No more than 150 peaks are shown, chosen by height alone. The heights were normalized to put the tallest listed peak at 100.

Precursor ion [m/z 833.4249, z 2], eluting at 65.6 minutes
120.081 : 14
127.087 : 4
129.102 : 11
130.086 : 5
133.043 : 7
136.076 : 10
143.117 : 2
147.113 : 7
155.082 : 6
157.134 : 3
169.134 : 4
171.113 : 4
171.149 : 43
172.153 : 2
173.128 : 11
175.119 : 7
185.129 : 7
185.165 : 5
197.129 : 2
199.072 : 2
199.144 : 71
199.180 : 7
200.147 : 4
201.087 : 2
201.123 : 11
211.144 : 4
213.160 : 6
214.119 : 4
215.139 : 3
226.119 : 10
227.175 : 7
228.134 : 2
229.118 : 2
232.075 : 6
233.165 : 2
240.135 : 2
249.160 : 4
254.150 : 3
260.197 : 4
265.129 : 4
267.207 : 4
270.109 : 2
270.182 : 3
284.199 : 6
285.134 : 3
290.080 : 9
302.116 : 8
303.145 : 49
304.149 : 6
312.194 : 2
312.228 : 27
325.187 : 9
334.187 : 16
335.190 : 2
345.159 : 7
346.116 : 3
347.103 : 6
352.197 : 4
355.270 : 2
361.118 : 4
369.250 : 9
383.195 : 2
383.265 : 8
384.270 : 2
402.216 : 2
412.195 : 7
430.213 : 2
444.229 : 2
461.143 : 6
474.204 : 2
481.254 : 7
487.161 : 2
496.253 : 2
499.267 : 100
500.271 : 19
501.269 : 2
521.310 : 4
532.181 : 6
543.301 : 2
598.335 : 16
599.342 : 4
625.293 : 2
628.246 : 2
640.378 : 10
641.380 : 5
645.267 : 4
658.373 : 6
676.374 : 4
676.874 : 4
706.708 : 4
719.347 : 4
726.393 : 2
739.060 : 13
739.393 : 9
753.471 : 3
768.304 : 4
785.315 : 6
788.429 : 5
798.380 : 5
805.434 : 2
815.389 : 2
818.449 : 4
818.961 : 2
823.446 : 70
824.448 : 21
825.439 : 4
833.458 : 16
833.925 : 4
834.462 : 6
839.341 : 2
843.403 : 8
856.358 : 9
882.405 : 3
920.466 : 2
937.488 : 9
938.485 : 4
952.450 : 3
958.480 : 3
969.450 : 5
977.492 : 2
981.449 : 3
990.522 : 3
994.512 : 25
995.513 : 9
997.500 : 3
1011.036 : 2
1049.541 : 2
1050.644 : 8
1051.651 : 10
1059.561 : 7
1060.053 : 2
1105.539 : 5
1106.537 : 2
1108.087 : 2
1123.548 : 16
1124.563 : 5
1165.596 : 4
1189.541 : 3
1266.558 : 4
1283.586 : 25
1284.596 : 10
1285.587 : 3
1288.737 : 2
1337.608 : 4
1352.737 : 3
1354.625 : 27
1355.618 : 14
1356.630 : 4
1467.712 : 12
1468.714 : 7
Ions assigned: y2 = 303.145, y3 = 402.216, y4 = 499.267, y5 = 598.335, y6 = 726.393, y7 = 823.446, y8 = 937.488, y9 = 994.512, y10 = 1123.548, y11 = 1283.586, y12 = 1354.625, y13 = 1467.712, b2 = 199.144, b3 = 312.228, b4 = 383.265, b5 = 543.301, b8 = 843.403, y2-H2O = 285.134, y4-H2O = 481.254, y8-NH3 = 920.466, y9-NH3 = 977.492, y10-H2O = 1105.539, y11-NH3 = 1266.558, a2 = 171.149, a4 = 355.270, int IA-CO = 157.134, int VP-CO = 169.134, int IA = 185.129, int VI-CO = 185.165, int VP = 197.129, int VI = 213.160, int PQ = 226.119, int QV = 228.134, int AC[Carbamidomethyl] = 232.075, int VIA = 284.199, int C[Carbamidomethyl]E = 290.080, int PQV = 325.187, int PVH = 334.187, int IAC[Carbamidomethyl] = 345.159, int C[Carbamidomethyl]EG = 347.103, int AC[Carbamidomethyl]E = 361.118, int VIAC[Carbamidomethyl] = 444.229, int C[Carbamidomethyl]EGN = 461.143, int IAC[Carbamidomethyl]E = 474.204, int PQVPV = 521.310, imm(F) = 120.081, imm(C(cam)) = 133.043, a2 13C = 172.153, b2 13C = 200.147, y2 13C = 304.149, int PVH 13C = 335.190, b4 13C = 384.270, y4 13C = 500.271, y4 13C2 = 501.269, y5 13C = 599.342, y7 13C = 824.448, y8 13C = 938.485, y9 13C = 995.513, y10-H2O 13C = 1106.537, y11 13C = 1284.596, y12 13C = 1355.618, y12 13C2 = 1356.630, y13 13C = 1468.714
Candidate: VVIAC[Carbamidomethyl]EGNPQVPVHF
Match probability: 99%
PTMs: carbamidomethylation on C5 | Theoretical neutral mass: 1664.8345 Da | Precursor mass error: +0.5 ppm | Intensity explained: 66% | Protein: Ribonuclease 4 (RNASE4, P34096) | Organism: Homo sapiens | Residues the ladder does not order: H14-F15

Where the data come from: The material is from Homo sapiens. Recorded for this sample: material: lung tissue; clinical group: lung adenocarcinoma tumor; method: nanoLC-MS/MS, Q Exactive Plus, data-dependent, label-free. Peptides were fragmented with HCD.